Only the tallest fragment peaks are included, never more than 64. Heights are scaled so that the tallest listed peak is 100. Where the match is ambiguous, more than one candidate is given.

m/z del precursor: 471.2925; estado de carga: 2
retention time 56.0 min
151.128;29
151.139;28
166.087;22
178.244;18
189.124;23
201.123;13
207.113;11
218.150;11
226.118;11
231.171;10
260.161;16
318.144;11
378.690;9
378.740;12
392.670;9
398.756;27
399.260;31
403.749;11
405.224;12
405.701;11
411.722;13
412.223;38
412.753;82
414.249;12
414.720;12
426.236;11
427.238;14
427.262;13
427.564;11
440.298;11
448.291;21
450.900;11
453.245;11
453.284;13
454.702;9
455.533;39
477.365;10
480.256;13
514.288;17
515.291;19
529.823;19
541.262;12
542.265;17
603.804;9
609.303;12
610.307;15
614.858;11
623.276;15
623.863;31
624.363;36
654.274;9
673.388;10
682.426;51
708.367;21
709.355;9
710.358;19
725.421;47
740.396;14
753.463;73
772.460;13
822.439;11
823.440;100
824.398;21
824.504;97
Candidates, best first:
1. GLIRELAAV - 0.95
Modifications: none; Chemical formula: C42H76N12O12; Calculated mass: 940.5706 Da; Explained intensity: 26%; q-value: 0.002; From protein: BRD4-interacting chromatin-remodeling complex-associated protein (BICRA, Q9NZM4)
Matched peaks:
189.12 y2
260.16 y3
403.75 b8-H2O^2
412.75 b8^2
440.30 b4
682.43 b6
753.46 b7
824.50 b8

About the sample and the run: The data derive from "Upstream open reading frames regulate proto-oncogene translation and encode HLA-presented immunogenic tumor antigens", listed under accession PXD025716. The sample analysed here came from Homo sapiens. Sample details: material: CD34-enriched hematopoietic progenitor cells from mobilized blood; clinical group: benign (no hematological malignancy); extract: HLA class I peptides (W6/32 immunoaffinity); method: nano-LC-MS/MS, Orbitrap Fusion Lumos, CID, positive. The samples were not digested with a protease. Acquired with CID fragmentation.